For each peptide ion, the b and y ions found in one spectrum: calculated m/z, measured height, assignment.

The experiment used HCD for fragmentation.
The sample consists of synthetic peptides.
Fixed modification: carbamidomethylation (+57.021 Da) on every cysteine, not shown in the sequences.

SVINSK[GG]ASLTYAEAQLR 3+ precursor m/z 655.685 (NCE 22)
```
175.119[0.060] = y1
187.108[0.330] = b2
288.203[0.070] = y2
300.192[0.160] = b3
308.674[0.030] = y5^2
344.193[0.050] = y6^2
414.235[0.070] = b4
416.262[0.160] = y3
425.725[0.270] = y7^2
476.248[0.150] = y8^2
487.299[0.340] = y4
501.267[0.050] = b5
532.790[0.040] = y9^2
558.306[0.140] = b10^2
616.341[0.660] = y5
639.838[0.040] = b11^2
675.357[0.140] = b12^2
687.378[1.000] = y6
732.894[0.090] = y12^2
739.878[0.070] = b13^2
775.396[0.050] = b14^2
776.410[0.230] = y13^2
814.442[0.060] = b7
833.431[0.530] = y14^2
850.442[0.680] = y7
889.973[0.810] = y15^2
901.474[0.090] = b8
951.489[0.380] = y8
1014.558[0.190] = b9
1064.573[0.040] = y9
1115.605[0.210] = b10
1151.605[0.070] = y10
1222.643[0.040] = y11
```

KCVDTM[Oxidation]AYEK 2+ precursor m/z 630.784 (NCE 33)
```
147.113[0.833] = y1
276.155[0.500] = y2
289.133[0.500] = b2
376.159[0.111] = b6^2
388.201[0.194] = b3
411.678[0.056] = b7^2
439.219[0.389] = y3
503.228[0.250] = b4
510.256[0.250] = y4
557.731[0.056] = b9^2
566.736[0.083] = y9^2
604.276[0.139] = b5
657.291[0.111] = y5
751.311[0.167] = b6
758.339[0.639] = y6
822.348[0.417] = b7
873.366[0.611] = y7
972.434[0.805] = y8
985.412[0.167] = b8
1114.454[0.250] = b9
1132.465[1.000] = y9
```

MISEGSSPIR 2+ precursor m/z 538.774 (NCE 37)
```
175.119[0.180] = y1
245.132[0.120] = b2
288.203[0.020] = y2
332.164[0.020] = b3
385.256[0.050] = y3
472.288[0.040] = y4
559.320[0.050] = y5
616.341[0.380] = y6
745.384[0.150] = y7
832.416[1.000] = y8
945.500[0.080] = y9
```

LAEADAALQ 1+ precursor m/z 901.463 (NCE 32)
```
147.076[0.380] = y1
185.128[0.400] = b2
260.160[0.340] = y2
314.171[0.370] = b3
385.208[0.300] = b4
402.235[0.080] = y4
500.235[0.540] = b5
571.272[1.000] = b6
642.309[0.760] = b7
755.393[0.120] = b8
```

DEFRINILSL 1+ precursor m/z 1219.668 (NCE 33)
```
245.077[0.110] = b2
332.218[0.020] = y3
392.145[0.080] = b3
548.246[0.270] = b4
559.345[0.020] = y5
661.330[0.060] = b5
775.373[0.090] = b6
888.457[0.060] = b7
975.599[1.000] = y8
1001.541[0.100] = b8
1088.573[0.110] = b9
1104.641[0.680] = y9
```

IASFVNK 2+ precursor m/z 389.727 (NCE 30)
```
147.113[0.580] = y1
185.128[0.510] = b2
261.156[1.000] = y2
272.160[0.020] = b3
360.224[0.430] = y3
507.293[0.130] = y4
594.325[0.880] = y5
665.362[0.810] = y6
```

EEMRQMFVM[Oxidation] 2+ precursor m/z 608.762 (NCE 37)
```
166.053[1.000] = y1
259.092[0.050] = b2
265.122[0.280] = y2
337.650[0.010] = b5^2
412.190[0.010] = y3
546.234[0.140] = b4
674.293[0.160] = b5
805.333[0.280] = b6
827.390[0.010] = y6
952.402[0.350] = b7
958.431[0.020] = y7
1051.470[0.060] = b8
```

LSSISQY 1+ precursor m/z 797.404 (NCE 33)
```
182.081[0.103] = y1
201.123[1.000] = b2
288.155[0.896] = b3
310.140[0.517] = y2
397.172[0.655] = y3
401.239[0.138] = b4
488.271[0.207] = b5
616.330[0.103] = b6
```